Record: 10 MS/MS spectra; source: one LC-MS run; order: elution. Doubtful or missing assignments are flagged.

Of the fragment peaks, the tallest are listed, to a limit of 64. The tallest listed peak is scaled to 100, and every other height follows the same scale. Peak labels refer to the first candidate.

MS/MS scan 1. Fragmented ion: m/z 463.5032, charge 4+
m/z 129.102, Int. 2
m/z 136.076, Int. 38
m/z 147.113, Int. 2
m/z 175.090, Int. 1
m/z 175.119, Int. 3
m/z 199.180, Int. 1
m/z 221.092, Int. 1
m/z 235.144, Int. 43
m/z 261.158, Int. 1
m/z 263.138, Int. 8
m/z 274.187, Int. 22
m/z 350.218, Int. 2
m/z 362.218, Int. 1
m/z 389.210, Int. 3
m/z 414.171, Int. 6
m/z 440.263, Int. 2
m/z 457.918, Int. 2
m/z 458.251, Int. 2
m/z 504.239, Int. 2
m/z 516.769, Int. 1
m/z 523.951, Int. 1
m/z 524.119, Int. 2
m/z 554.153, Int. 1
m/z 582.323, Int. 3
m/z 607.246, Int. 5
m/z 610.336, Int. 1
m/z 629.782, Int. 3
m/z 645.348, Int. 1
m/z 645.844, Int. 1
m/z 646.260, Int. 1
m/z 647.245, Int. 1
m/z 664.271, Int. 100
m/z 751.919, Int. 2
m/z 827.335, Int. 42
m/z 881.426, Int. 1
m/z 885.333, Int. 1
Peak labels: no ion series assigned
Likeliest peptide: no peptide assigned

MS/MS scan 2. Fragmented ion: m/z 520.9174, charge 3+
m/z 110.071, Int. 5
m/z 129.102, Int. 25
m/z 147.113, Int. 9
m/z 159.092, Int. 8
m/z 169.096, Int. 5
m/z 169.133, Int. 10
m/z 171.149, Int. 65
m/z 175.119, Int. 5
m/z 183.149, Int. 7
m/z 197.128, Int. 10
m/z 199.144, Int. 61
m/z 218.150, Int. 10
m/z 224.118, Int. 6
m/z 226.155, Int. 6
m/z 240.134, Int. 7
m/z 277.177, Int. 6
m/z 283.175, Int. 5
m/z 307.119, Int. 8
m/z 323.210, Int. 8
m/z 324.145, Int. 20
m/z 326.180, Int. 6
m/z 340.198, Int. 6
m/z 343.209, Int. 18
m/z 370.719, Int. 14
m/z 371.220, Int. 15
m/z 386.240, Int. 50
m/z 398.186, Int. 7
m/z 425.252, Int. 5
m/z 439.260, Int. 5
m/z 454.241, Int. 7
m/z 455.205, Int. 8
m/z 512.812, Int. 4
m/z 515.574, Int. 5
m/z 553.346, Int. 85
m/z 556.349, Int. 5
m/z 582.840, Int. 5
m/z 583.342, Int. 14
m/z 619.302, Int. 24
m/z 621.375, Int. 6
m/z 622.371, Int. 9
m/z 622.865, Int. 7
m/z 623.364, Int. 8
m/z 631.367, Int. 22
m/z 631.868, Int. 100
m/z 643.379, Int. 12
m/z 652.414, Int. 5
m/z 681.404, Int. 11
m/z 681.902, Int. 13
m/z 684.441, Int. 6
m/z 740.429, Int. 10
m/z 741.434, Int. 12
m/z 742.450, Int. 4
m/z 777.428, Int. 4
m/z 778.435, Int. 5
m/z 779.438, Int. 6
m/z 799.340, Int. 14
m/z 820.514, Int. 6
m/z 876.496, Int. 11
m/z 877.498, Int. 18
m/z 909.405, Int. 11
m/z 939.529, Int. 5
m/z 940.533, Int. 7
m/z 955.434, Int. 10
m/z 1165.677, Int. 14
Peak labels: no ion series assigned
Likeliest peptide: not identified
Some peaks fit a peptide that may have been co-isolated: VVVPPKGAAPSAVPAAK/3 at m/z 520.32, with 147.113 = y1, 199.144 = b2, 218.150 = y2, 386.240 = y4, 556.349 = y6, 643.379 = y7, 740.429 = y8, 939.529 = y11

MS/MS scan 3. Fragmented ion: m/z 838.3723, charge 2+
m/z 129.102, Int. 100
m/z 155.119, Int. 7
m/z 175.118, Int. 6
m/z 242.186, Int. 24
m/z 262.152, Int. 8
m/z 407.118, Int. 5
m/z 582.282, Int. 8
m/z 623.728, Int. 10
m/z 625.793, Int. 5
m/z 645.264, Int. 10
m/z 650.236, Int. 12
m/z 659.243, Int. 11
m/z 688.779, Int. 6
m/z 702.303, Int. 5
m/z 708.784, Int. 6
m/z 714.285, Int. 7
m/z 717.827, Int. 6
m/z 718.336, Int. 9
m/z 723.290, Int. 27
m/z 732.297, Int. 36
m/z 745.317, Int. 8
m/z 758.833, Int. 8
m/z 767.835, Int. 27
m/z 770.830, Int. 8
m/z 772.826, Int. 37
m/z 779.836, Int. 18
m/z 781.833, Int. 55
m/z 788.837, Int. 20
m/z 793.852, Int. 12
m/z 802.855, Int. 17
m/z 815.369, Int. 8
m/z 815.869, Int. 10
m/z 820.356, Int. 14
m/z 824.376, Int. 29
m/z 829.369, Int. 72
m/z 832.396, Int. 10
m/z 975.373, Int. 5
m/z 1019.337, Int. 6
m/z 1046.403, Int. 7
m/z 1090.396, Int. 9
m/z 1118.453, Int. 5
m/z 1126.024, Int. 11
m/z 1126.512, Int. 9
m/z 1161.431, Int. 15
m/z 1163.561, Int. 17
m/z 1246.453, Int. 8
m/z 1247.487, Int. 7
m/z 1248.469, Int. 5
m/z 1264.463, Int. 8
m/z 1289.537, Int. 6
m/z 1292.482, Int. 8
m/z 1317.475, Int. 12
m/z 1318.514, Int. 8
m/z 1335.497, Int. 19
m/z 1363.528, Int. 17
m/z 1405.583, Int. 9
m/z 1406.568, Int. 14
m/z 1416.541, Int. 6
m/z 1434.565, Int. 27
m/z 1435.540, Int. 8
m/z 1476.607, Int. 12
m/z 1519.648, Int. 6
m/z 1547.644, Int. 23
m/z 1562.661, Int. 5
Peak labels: 829.369 = parent-18(2+), 732.297 = y13(2+), 723.290 = y13-18(2+), 242.186 = a3, 788.837 = y14(2+), 779.836 = y14-18(2+), 1406.568 = y12, 175.118 = y1
Likeliest peptide: VLGGHETVYCDSCHR
Match probability: 45%

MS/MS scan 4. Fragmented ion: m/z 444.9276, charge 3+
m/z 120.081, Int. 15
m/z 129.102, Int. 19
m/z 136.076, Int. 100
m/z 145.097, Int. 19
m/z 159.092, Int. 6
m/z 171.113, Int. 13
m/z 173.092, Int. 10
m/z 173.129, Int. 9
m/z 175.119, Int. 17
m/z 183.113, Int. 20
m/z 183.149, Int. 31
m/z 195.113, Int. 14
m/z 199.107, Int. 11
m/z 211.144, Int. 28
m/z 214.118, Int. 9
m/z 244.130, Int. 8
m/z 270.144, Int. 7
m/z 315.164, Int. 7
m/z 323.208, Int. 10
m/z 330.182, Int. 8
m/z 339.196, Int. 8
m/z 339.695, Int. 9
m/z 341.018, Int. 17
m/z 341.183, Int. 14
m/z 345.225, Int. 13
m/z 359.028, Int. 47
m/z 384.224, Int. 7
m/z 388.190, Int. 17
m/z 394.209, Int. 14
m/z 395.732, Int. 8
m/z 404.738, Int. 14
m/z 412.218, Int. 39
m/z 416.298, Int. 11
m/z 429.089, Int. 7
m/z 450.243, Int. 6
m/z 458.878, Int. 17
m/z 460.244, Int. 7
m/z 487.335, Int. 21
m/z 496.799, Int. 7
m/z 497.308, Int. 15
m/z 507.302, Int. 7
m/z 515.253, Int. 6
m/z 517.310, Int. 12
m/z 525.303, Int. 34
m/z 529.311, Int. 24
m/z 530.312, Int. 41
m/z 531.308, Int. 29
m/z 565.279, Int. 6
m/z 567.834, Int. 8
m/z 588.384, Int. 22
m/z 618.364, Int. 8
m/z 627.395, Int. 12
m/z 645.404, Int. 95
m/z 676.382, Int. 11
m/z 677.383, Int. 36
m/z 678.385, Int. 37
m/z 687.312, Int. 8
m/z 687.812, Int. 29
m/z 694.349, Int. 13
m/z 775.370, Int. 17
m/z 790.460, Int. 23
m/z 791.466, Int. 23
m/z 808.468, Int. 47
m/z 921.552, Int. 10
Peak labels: no ion series assigned
Likeliest peptide: no peptide assigned

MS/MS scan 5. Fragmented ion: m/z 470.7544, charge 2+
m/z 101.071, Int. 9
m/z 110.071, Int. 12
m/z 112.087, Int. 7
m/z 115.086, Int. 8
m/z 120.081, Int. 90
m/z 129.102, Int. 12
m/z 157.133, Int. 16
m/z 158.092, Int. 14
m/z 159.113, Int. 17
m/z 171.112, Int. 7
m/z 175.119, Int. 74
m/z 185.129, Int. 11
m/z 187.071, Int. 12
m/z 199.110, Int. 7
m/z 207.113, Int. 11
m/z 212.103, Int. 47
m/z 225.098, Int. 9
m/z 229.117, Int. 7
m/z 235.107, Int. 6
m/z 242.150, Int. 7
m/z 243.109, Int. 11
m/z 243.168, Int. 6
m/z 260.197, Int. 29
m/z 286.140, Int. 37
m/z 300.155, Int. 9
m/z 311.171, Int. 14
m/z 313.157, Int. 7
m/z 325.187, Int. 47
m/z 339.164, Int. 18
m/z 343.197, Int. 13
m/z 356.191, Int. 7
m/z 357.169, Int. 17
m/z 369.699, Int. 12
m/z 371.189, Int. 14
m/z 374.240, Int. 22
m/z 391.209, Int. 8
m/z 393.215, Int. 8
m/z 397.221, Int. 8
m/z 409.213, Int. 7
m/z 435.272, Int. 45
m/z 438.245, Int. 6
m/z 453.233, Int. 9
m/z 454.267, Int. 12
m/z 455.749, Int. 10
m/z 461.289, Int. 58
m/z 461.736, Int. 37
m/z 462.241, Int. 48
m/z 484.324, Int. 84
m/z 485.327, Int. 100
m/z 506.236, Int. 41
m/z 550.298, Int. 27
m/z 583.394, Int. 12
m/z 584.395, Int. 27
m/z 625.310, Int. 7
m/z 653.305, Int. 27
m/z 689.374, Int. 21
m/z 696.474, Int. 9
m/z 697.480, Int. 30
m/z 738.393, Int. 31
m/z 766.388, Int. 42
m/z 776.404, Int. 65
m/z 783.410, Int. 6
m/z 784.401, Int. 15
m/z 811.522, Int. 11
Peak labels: no ion series assigned
Likeliest peptide: unidentified

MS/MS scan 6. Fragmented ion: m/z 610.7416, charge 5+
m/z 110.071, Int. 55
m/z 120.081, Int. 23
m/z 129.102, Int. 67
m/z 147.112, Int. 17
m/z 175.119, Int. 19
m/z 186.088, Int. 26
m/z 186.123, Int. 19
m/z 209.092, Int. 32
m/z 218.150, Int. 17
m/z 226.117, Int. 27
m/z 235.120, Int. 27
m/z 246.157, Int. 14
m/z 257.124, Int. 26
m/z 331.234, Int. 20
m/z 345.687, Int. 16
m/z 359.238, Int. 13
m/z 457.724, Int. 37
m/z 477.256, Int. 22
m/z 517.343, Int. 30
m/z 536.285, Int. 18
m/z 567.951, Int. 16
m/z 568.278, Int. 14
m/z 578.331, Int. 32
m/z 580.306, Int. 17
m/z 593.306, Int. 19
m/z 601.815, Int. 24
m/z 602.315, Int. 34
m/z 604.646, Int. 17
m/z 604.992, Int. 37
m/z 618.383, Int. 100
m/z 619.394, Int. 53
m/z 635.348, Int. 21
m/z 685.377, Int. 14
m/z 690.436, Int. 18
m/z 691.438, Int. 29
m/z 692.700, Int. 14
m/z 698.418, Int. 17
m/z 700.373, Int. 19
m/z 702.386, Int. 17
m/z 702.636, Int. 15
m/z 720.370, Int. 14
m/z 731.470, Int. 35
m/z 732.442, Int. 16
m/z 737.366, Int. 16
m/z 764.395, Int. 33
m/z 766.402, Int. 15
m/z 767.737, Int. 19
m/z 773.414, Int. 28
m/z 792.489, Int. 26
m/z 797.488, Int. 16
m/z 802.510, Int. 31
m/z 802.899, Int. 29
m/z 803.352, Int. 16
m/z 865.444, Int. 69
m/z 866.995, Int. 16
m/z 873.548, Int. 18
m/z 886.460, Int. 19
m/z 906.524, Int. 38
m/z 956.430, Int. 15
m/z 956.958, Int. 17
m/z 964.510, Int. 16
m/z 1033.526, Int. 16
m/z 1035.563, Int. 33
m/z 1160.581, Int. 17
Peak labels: no ion series assigned
Likeliest peptide: no peptide assigned
Some peaks fit a peptide that may have been co-isolated: AANVTEVVFDR/2 at m/z 610.82, with 175.119 = y1, 257.124 = b3, 536.285 = y4, 635.348 = y5, 764.395 = y6, 865.444 = y7, 964.510 = y8

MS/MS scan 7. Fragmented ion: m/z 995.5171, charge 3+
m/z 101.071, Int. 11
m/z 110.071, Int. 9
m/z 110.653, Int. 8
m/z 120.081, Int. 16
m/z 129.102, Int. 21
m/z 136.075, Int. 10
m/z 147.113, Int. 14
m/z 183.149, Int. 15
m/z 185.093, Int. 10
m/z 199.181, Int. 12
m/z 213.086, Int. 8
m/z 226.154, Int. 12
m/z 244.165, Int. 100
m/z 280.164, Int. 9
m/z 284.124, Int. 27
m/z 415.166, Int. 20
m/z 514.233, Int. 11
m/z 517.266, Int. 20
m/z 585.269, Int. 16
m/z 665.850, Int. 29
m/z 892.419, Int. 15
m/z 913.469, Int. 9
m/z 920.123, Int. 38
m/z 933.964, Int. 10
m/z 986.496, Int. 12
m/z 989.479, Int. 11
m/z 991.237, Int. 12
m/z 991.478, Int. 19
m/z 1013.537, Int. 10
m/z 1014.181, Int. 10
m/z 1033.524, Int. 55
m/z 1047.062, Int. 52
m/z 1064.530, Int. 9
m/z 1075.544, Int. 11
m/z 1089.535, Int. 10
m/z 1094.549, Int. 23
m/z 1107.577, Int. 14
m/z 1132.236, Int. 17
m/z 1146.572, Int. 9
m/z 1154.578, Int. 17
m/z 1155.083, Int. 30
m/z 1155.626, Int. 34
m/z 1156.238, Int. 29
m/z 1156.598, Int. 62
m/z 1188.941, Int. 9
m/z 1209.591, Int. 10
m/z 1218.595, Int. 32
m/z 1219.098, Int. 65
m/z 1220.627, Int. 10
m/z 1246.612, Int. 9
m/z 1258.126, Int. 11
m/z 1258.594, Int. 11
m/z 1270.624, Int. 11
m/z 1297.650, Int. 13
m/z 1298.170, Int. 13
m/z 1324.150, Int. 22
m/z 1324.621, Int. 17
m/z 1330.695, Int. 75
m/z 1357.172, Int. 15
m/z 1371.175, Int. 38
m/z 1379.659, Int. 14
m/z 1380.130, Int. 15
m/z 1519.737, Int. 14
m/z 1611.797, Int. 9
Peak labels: 244.165 = y2, 1047.062 = b17(2+), 1371.175 = b23(2+), 920.123 = y23(3+), 129.102 = y1-18, 120.081 = imm(F), 892.419 = y8, 1379.659 = y23(2+), 147.113 = y1, 1297.650 = b22(2+), 226.154 = y2-18, 199.181 = a2, 1258.126 = y21-18(2+), 101.071 = imm(Q), 1258.594 = y21-17(2+)
Likeliest peptide: LIPQGEWVNFRRPWVVDPTCEAFPK
Match probability: 60%

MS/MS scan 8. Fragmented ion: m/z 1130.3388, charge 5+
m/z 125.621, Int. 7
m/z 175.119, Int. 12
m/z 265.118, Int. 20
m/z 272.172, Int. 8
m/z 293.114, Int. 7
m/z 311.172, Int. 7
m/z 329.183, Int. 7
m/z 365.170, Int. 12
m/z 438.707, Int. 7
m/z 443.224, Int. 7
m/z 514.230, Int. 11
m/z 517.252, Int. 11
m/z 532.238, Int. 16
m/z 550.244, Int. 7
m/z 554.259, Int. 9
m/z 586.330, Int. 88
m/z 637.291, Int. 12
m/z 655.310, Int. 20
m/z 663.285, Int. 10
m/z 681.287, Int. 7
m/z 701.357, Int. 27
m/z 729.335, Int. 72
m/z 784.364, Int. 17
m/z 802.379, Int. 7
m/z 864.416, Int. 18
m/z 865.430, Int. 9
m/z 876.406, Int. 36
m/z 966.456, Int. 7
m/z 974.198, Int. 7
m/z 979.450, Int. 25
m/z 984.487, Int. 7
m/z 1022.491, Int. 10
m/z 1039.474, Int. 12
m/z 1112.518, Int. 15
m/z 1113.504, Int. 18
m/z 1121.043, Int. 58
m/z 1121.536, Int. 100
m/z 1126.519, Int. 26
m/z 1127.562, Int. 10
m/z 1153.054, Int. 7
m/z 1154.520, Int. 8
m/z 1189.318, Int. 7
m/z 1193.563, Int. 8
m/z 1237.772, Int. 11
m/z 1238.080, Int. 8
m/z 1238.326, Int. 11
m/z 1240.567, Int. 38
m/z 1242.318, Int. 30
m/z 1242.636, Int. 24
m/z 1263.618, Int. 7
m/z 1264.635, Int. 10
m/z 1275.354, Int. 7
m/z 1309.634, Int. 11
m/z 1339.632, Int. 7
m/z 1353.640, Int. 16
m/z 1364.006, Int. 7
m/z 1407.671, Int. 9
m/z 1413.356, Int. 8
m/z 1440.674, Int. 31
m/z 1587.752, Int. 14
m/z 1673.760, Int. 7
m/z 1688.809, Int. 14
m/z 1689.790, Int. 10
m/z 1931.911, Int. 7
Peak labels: no ion series assigned
Likeliest peptide: unknown

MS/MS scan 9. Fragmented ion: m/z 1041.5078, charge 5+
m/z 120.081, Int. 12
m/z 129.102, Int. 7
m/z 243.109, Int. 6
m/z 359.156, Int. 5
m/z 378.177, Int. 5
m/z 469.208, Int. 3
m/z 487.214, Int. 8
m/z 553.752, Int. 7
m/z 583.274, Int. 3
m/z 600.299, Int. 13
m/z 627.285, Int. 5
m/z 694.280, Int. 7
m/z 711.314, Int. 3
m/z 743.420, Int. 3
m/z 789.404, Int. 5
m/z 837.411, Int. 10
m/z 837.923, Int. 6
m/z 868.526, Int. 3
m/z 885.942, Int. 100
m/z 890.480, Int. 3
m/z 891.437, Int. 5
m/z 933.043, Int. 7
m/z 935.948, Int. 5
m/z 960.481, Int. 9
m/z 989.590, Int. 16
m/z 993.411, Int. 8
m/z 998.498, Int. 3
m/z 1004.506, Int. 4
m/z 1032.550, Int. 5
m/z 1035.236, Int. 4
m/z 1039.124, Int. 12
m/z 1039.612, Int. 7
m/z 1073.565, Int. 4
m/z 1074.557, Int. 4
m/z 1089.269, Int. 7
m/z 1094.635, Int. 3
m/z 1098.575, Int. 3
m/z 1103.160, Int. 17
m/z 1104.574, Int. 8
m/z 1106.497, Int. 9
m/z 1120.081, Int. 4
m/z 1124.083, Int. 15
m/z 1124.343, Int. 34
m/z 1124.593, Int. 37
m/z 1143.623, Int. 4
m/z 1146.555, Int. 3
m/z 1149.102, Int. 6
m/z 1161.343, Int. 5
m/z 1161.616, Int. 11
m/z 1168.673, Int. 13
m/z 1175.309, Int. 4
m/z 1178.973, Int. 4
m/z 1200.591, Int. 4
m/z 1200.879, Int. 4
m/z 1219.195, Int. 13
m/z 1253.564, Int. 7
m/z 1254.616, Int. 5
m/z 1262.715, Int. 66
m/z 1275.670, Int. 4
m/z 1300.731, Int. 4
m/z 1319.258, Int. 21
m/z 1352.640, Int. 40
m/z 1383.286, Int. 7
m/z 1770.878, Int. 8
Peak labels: no ion series assigned
Likeliest peptide: unknown

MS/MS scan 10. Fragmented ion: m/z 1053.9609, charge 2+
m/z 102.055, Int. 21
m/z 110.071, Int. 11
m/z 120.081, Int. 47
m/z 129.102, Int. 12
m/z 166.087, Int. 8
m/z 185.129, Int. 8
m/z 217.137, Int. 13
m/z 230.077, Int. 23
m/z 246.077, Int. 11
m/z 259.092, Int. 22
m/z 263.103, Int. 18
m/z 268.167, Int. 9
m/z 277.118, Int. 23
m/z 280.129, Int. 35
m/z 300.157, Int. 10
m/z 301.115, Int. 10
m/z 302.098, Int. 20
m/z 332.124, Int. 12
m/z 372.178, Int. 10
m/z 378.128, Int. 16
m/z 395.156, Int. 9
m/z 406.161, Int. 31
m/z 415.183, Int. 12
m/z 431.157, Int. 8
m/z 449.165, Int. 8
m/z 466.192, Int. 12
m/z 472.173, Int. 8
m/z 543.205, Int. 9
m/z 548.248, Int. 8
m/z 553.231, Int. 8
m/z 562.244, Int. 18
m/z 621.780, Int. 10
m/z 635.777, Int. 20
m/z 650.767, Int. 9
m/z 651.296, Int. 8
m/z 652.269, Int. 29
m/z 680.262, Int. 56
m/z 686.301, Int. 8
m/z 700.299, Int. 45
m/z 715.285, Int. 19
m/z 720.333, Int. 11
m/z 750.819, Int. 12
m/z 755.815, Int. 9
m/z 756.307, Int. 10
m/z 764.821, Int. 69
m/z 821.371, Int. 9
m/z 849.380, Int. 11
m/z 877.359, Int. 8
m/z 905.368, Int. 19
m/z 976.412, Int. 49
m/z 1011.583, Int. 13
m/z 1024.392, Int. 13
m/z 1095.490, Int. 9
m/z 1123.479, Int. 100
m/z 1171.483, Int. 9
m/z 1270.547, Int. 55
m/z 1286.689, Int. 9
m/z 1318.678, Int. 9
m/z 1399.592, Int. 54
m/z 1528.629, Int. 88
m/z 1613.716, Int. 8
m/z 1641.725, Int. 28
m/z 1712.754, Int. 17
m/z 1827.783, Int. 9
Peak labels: no ion series assigned
Likeliest peptide: unidentified

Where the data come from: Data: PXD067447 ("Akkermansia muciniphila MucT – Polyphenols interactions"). The specimen is from Akkermansia muciniphila ATCC BAA-835. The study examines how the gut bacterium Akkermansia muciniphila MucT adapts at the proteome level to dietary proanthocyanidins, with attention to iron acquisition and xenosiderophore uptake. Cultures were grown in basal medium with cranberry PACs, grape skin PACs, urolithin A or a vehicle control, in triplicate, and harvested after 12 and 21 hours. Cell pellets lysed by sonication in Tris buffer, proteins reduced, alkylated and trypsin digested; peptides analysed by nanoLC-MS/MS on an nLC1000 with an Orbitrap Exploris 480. Enzyme used for proteolysis: trypsin. Mass spectrometer Orbitrap Exploris 480, fragmentation HCD.